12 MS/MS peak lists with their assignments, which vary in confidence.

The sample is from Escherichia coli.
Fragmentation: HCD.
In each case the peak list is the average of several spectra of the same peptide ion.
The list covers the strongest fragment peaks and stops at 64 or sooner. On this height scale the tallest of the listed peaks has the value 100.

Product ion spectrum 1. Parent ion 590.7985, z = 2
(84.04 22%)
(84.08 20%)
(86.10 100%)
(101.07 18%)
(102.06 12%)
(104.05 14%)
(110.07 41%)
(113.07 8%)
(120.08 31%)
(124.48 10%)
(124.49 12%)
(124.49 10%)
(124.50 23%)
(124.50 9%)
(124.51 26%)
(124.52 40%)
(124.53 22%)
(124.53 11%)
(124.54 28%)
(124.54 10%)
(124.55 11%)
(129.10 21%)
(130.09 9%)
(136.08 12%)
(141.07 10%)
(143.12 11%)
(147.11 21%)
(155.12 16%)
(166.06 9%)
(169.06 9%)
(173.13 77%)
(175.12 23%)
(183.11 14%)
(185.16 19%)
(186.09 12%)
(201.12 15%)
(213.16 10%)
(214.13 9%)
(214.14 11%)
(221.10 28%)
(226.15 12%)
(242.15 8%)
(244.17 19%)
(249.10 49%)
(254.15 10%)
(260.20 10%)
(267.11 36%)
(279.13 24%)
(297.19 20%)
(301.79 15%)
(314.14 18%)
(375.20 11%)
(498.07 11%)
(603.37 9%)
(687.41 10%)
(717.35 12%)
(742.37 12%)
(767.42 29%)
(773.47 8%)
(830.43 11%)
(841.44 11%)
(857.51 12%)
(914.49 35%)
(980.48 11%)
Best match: EHFGFIFQR [0.90]
Calculated monoisotopic mass: 1179.5825 Da
Fragment matches:
84.04  immonium E-H2O
86.10  immonium L/I
101.07  immonium Q
102.06  a1
110.07  immonium H
120.08  immonium F
175.12  y1
249.10  b2-H2O
267.11  b2
767.42  y6
914.49  y7

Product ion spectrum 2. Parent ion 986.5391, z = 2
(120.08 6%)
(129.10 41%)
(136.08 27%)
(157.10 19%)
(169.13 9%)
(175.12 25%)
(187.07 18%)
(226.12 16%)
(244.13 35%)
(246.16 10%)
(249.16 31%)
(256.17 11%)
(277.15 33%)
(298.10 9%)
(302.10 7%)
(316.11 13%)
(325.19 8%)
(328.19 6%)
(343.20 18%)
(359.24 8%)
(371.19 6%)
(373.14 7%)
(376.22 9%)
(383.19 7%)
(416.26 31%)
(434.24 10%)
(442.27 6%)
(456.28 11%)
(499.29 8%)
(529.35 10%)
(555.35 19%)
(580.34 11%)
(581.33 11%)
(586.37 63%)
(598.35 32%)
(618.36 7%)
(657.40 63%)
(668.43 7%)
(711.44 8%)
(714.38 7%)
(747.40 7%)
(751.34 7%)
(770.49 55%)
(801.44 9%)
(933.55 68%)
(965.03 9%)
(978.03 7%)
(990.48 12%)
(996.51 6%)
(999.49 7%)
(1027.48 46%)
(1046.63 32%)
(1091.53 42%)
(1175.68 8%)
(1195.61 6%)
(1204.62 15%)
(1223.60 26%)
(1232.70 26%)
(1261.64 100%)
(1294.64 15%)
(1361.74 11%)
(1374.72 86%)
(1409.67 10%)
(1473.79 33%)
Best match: [+43.0058]-LVDKVIGITNEEAISTAR [0.99]
Calculated monoisotopic mass: 1971.0637 Da
Fragment matches:
129.10  a1
157.10  b1
175.12  y1
246.16  y2
256.17  b2
343.20  a3
371.19  b3
373.14  int. NEE
434.24  y4
442.27  int. VDKV
456.28  int. DKVI
499.29  b4
580.34  b5-H2O
581.33  b5-NH3
598.35  b5
618.36  y6
711.44  b6
747.40  y7
801.44  y15^2
978.03  prec-NH3^2
990.48  y9
1091.53  y10
1204.62  y11
1261.64  y12
1374.72  y13
1473.79  y14

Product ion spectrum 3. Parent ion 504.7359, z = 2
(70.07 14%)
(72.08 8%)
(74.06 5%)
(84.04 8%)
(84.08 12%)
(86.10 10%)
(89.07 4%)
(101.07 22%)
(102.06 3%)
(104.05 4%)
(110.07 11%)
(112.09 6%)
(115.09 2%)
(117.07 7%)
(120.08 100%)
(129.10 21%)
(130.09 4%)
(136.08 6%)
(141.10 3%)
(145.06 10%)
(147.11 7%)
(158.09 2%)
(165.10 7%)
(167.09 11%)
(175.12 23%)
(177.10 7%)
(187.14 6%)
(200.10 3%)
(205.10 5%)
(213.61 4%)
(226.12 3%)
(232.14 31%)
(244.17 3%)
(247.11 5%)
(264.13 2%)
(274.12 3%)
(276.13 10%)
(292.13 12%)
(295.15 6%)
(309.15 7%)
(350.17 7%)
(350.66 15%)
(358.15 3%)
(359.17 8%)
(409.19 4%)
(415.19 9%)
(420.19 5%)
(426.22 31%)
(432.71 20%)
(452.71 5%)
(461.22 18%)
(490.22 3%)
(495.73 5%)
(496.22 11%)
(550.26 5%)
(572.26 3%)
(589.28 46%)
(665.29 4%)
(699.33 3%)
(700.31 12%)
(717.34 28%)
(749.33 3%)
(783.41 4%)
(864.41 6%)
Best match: SGFQYH[+57.0215]GR [0.99]
Calculated monoisotopic mass: 1007.4573 Da
Fragment matches:
84.04  immonium Q-NH3
101.07  immonium Q
110.07  immonium H
112.09  immonium R-NH3
117.07  a2
120.08  immonium F
136.08  immonium Y
145.06  b2
158.09  y1-NH3
175.12  y1
177.10  int. GF-CO
205.10  int. GF
232.14  y2
264.13  a3
274.12  b3-H2O
276.13  int. FQ
292.13  b3
295.15  y4^2
350.66  y5-NH3^2
358.15  int. YH[+57.0215]
359.17  y5^2
409.19  y3-NH3
420.19  b4
426.22  y3
432.71  y6^2
452.71  y7-NH3^2
461.22  y7^2
495.73  prec-H2O^2
496.22  prec-NH3^2
572.26  y4-NH3
589.28  y4
700.31  y5-NH3
717.34  y5
864.41  y6

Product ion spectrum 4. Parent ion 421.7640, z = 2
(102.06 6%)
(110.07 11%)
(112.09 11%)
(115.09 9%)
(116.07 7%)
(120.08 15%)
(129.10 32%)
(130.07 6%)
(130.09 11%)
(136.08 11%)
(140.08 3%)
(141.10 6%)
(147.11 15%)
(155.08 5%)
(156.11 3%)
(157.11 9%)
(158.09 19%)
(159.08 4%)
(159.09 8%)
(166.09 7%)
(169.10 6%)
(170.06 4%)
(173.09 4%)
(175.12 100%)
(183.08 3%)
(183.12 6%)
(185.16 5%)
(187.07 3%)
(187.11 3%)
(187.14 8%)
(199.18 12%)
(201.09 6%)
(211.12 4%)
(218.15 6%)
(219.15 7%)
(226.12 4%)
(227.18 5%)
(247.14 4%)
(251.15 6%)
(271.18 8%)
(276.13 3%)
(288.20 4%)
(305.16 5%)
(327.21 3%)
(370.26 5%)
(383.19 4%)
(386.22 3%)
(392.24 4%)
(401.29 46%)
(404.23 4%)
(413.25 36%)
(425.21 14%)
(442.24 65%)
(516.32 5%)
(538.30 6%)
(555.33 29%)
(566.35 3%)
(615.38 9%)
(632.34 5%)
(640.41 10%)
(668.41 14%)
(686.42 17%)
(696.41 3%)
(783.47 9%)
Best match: RAVDILR [0.99]
Calculated monoisotopic mass: 841.5134 Da
Fragment matches:
112.09  immonium R-NH3
157.11  y1-H2O
158.09  y1-NH3
175.12  y1
199.18  int. IL-CO
211.12  b2-NH3
227.18  int. IL
271.18  y2-NH3
288.20  y2
327.21  b3
401.29  y3
413.25  prec-NH3^2
425.21  b4-NH3
442.24  b4
516.32  y4
538.30  b5-NH3
555.33  b5
615.38  y5
640.41  a6
668.41  b6
686.42  y6

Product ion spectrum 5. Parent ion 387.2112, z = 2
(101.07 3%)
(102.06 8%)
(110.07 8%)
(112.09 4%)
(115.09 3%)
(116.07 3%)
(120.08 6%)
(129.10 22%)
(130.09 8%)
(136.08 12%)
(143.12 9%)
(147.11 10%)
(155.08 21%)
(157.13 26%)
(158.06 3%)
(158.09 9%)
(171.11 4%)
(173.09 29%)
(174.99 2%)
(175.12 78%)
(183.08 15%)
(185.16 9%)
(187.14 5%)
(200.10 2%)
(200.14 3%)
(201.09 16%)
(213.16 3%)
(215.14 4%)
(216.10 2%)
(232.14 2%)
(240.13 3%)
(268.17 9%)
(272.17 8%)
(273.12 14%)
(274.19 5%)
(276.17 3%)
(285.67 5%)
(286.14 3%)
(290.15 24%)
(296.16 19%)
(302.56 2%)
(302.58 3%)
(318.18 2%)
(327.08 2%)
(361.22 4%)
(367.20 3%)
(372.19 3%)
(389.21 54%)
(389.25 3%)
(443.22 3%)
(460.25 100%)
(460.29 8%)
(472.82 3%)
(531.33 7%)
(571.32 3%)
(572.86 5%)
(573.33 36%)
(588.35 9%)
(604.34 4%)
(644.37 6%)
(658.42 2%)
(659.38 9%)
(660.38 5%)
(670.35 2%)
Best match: EALAVDR [0.99]
Calculated monoisotopic mass: 772.4079 Da
Fragment matches:
102.06  a1
112.09  immonium R-NH3
143.12  int. AV-CO
158.09  y1-NH3
171.11  int. AV
173.09  a2
175.12  y1
183.08  b2-H2O
201.09  b2
273.12  y2-NH3
286.14  int. AVD
290.15  y2
296.16  b3-H2O
367.20  b4-H2O
372.19  y3-NH3
389.21  y3
443.22  y4-NH3
460.25  y4
573.33  y5
644.37  y6

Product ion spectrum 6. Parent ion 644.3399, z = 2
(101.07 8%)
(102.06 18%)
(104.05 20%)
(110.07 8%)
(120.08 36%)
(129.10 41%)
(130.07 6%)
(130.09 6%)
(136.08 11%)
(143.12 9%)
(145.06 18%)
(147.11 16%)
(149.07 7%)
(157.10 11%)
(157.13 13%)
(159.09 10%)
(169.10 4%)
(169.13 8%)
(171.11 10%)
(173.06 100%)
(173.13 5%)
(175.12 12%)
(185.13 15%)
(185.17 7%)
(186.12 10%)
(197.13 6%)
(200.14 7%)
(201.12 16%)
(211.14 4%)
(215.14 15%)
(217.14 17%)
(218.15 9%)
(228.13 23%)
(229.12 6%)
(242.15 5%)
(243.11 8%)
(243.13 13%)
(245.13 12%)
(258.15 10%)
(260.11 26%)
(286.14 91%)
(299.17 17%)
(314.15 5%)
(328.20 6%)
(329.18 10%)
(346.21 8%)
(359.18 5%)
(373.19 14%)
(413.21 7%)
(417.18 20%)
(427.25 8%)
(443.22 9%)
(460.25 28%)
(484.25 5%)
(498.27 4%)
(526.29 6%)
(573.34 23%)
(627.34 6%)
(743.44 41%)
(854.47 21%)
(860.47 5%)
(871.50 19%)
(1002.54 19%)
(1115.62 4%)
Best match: [+43.0058]-EIMQVALNQAK [0.99]
Calculated monoisotopic mass: 1286.6653 Da
Fragment matches:
101.07  immonium Q
102.06  immonium E
104.05  immonium M
129.10  y1-H2O
130.09  y1-NH3
143.12  int. VA-CO
145.06  a1
147.11  y1
157.13  int. AL-CO
171.11  int. VA
173.06  b1
185.13  int. AL
200.14  y2-H2O
201.12  y2-NH3
217.14  int. IM-CO
218.15  y2
228.13  int. QV
243.11  int. NQ
245.13  int. IM
258.15  a2
260.11  int. MQ
286.14  b2
299.17  int. QVA
314.15  int. NQA
328.20  y3-H2O
329.18  y3-NH3
346.21  y3
359.18  int. MQV
373.19  int. IMQ
417.18  b3
443.22  y4-NH3
460.25  y4
573.34  y5
627.34  y6-NH3
743.44  y7
854.47  y8-NH3
871.50  y8
1002.54  y9
1115.62  y10

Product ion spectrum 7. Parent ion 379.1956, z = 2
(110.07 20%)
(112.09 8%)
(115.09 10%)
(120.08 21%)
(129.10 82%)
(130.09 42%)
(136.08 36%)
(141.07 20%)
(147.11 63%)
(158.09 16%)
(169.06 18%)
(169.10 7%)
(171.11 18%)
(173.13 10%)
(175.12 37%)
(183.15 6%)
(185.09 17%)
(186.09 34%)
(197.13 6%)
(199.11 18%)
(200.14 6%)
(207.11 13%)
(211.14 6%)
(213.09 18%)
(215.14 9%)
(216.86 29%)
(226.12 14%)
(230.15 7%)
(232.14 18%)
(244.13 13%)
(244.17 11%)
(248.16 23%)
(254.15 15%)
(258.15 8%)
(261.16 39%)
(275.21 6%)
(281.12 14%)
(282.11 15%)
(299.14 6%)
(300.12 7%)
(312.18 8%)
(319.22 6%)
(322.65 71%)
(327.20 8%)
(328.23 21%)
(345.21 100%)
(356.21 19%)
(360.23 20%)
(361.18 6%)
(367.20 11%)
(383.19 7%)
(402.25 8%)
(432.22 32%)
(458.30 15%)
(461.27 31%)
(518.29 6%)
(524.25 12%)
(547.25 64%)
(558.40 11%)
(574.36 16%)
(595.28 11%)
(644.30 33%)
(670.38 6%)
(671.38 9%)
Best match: LPDAEGR [0.99]
Calculated monoisotopic mass: 756.3766 Da
Fragment matches:
112.09  immonium R-NH3
158.09  y1-NH3
175.12  y1
183.15  a2
211.14  b2
232.14  y2
322.65  y6^2
361.18  y3
432.22  y4
547.25  y5
644.30  y6

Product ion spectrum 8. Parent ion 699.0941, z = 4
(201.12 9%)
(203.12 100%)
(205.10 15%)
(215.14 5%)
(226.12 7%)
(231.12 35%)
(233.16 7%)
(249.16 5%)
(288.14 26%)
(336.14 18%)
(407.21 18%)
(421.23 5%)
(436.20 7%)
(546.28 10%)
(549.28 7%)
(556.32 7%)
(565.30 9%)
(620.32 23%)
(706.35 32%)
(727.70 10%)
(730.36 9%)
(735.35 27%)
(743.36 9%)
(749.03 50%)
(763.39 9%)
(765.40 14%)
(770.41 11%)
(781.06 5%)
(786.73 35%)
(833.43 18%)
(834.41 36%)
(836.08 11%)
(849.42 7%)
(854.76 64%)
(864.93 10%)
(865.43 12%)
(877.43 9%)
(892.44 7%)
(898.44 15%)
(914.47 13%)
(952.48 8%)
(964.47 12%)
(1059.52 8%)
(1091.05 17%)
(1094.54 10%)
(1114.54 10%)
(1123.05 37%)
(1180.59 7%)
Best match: VMGFIGGTSDR[+0.9840]PAPISDKEVDAIM[+15.9949]NR [0.90]
Calculated monoisotopic mass: 2792.3473 Da
Fragment matches:
201.12  int. IS
203.12  a2
205.10  int. GF
231.12  b2
288.14  b3
336.14  int. MGF
436.20  y3
546.28  y9^2
549.28  y4
556.32  y5-CH4SO
620.32  y5
730.36  y20^3
735.35  y6
749.03  b22^3
763.39  b8
770.41  y7-CH4SO
786.73  b23^3
834.41  y7
836.08  y23^3
1114.54  b22-NH3^2
1123.05  b22^2

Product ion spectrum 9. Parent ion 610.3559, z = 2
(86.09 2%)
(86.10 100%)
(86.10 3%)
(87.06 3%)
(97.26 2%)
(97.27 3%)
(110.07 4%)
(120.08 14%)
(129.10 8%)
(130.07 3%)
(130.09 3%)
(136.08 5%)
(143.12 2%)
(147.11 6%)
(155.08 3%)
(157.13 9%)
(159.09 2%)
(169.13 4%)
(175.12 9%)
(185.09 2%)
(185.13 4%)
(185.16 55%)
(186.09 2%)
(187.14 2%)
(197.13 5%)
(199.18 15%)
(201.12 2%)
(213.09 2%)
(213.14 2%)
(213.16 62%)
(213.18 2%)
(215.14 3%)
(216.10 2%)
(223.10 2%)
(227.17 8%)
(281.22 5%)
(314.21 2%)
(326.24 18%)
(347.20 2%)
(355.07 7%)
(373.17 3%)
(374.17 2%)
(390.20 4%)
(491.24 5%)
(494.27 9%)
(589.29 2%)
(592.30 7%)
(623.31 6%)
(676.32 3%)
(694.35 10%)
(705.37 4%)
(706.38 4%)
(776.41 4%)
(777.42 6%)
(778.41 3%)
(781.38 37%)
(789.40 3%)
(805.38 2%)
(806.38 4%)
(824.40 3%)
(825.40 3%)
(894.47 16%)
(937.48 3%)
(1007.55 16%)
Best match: LVLLSAEFATR [0.99]
Calculated monoisotopic mass: 1218.6972 Da
Fragment matches:
86.10  immonium L/I
120.08  immonium F
175.12  y1
185.16  a2
199.18  int. LL-CO
201.12  int. LS
213.16  b2
227.17  int. LL
314.21  int. LLS
326.24  b3
347.20  y3
494.27  y4
623.31  y5
694.35  y6
781.38  y7
894.47  y8
1007.55  y9

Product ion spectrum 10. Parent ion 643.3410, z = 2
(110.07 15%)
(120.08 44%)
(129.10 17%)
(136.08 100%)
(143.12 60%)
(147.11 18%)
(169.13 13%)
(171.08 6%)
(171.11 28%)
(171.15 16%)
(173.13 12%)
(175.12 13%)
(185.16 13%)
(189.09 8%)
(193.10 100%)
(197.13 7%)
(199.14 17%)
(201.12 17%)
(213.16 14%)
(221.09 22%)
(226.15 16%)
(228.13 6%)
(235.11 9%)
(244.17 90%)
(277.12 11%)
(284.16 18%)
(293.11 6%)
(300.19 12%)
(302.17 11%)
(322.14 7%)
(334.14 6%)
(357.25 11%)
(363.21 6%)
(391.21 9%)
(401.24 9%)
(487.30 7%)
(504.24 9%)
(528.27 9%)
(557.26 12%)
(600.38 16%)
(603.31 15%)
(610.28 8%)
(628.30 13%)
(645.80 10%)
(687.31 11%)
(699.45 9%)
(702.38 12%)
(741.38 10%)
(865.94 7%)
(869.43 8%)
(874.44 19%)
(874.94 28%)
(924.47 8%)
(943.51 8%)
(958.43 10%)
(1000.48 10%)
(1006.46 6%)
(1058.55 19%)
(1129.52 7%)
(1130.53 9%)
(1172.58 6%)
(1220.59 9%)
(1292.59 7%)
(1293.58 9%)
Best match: LNDDEVLQALR [0.90]
Calculated monoisotopic mass: 1284.6674 Da
Fragment matches:
175.12  y1
228.13  b2
487.30  y4
600.38  y5
699.45  y6
943.51  y8
1058.55  y9
1172.58  y10

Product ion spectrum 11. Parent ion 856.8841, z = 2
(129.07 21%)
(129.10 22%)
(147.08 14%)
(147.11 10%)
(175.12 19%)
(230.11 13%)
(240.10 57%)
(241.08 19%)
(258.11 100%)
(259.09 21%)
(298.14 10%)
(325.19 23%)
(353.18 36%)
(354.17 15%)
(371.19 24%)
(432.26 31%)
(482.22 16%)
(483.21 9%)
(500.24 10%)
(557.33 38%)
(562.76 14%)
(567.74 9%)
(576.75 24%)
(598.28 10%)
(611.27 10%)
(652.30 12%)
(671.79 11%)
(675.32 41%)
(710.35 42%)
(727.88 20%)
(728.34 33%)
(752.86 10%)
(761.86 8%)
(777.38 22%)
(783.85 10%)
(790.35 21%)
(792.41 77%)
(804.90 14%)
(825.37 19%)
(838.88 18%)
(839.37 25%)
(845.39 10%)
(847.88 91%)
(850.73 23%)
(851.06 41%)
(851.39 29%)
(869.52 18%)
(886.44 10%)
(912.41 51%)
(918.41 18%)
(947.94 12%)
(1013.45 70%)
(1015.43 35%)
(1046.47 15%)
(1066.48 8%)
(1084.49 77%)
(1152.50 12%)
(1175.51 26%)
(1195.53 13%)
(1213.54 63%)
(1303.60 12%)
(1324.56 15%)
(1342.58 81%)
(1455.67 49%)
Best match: Q[+0.9840]QIEEATSDYDREK [0.70]; QQ[+0.9840]IEEATSDYDREK [0.30]
Fragment matches (first sequence):
129.10  y1-H2O
147.11  y1
230.11  a2
240.10  b2-H2O
241.08  b2-NH3
258.11  b2
259.09  int. EE
353.18  b3-H2O
354.17  b3-NH3
371.19  b3
432.26  y3
482.22  b4-H2O
483.21  b4-NH3
500.24  b4
611.27  b5-H2O
671.79  y11^2
710.35  y5
728.34  y12^2
825.37  y6
847.88  prec-H2O^2
912.41  y7
1013.45  y8
1066.48  y9-H2O
1084.49  y9
1195.53  y10-H2O
1213.54  y10
1324.56  y11-H2O
1342.58  y11
1455.67  y12

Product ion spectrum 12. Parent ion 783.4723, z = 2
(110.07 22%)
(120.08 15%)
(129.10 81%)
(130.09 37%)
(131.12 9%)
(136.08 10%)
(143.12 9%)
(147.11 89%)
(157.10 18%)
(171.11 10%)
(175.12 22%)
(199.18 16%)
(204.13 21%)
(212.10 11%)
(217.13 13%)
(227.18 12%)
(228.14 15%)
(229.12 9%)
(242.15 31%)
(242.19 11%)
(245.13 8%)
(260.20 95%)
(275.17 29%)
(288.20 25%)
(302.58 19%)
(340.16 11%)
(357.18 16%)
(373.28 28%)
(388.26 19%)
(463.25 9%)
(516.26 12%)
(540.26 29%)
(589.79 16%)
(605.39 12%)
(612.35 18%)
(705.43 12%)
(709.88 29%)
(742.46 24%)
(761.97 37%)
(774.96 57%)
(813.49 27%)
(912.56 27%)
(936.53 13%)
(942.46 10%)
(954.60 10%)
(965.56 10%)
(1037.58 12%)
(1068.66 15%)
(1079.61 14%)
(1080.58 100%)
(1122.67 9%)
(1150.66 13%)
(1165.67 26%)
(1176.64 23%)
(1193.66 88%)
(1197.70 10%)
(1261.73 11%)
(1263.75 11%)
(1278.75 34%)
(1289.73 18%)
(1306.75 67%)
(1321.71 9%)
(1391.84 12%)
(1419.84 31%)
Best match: [+43.0058]-IAEVRPQVSGIILK [0.99]
Calculated monoisotopic mass: 1564.9301 Da
Fragment matches:
129.10  a1
130.09  y1-NH3
143.12  int. GI-CO
147.11  y1
157.10  b1
171.11  int. GI
199.18  int. II-CO
227.18  int. II
228.14  b2
229.12  int. EV
242.19  y2-H2O
260.20  y2
357.18  b3
373.28  y3
605.39  y11^2
612.35  b5
705.43  y13^2
774.96  prec-NH3^2
936.53  b8
954.60  y9
1080.58  b10
1165.67  a11
1176.64  b11-NH3
1193.66  b11
1278.75  a12
1289.73  b12-NH3
1306.75  b12
1391.84  y13-H2O
1419.84  b13